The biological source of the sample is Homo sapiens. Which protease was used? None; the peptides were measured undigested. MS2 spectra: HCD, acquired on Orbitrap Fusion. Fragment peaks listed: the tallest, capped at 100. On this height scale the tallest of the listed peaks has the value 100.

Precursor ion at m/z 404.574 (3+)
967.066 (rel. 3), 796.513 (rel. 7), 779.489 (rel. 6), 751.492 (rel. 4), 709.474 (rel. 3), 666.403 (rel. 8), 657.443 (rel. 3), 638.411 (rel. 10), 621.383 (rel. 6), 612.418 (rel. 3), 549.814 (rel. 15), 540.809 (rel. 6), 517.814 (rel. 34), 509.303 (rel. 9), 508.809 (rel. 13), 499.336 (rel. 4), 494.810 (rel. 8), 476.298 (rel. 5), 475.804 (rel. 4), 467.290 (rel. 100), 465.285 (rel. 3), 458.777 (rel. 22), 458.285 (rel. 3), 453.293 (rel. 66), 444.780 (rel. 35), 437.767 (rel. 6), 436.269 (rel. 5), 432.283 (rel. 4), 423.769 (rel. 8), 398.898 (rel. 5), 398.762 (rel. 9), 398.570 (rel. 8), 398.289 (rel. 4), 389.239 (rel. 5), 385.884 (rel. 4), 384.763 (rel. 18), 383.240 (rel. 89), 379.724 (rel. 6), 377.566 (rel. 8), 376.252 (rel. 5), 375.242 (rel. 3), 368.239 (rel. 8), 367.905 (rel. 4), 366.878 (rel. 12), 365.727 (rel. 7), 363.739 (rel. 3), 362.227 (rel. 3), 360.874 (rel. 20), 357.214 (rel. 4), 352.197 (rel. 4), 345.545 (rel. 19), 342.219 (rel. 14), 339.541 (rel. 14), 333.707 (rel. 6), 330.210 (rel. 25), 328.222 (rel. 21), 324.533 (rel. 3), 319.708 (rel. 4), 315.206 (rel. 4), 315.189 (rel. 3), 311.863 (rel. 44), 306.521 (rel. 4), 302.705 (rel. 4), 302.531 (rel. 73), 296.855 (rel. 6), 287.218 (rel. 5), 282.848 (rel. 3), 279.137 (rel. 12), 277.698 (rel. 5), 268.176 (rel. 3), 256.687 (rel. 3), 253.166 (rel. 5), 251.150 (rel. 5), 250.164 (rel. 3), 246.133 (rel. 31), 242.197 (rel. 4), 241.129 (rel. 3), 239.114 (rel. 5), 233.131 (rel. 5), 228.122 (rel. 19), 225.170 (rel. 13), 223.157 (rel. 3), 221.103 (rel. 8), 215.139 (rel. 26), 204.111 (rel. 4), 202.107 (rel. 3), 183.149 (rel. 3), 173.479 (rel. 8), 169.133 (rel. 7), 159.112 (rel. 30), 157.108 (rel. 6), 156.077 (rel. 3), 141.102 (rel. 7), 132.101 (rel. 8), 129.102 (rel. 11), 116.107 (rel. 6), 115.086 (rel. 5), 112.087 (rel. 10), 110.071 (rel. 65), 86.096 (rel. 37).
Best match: RLKRELHM(ox)L (very high)
PTMs: oxidation on M8; Monoisotopic mass: 1210.6968 Da; Matched intensity: 37%; Protein match: Ubiquitin-conjugating enzyme E2 T (UBE2T, Q9NPD8); Protein positions: 6-14; Observed mass: 1210.700 Da
Fragment matches:
imm. L/I: 86.096
imm. H: 110.071
imm. R-NH3: 112.087
y1: 132.101
y2-CH4SO: 215.139
a2: 242.197
b2-NH3: 253.166
b4++: 277.698
y2: 279.137
b5-NH3++: 333.707
b5++: 342.219
y3-CH4SO: 352.197
p-CH4SO+++: 383.240
b3: 398.289
p-H2O+++: 398.570
b6++: 398.762
p-NH3+++: 398.898
b7-H2O++: 458.285
b7-NH3++: 458.777
b7++: 467.290
b8++: 540.809
b5-NH3: 666.403
b6-NH3: 779.489
b6: 796.513